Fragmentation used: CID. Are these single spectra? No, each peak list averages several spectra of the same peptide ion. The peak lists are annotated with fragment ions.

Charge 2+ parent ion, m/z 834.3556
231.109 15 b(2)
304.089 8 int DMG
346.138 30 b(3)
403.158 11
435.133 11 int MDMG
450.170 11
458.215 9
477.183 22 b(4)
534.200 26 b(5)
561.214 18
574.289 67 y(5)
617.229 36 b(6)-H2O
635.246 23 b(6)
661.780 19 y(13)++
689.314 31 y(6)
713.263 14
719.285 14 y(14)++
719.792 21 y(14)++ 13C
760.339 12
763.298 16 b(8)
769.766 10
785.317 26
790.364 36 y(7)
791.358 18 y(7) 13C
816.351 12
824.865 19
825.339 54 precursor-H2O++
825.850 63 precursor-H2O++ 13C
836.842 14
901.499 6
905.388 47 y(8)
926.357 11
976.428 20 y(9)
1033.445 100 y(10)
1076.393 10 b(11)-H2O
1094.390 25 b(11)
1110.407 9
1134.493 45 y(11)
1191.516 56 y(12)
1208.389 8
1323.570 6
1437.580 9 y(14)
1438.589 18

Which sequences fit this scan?
VMDMGTGADTDPWGSK, 99%

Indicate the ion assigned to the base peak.
What appears at m/z 1033.445 is y(10), namely the last 10 residues (GADTDPWGSK), charge 1+.

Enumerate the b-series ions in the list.
b2, b3, b4, b5, b6, b8 and b11.

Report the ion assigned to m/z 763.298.
Peak at m/z 763.298, assigned b(8): the first 8 residues (VMDMGTGA), charge 1+.

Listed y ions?
y5, y6, y7, y8, y9, y10, y11, y12, y13 and y14.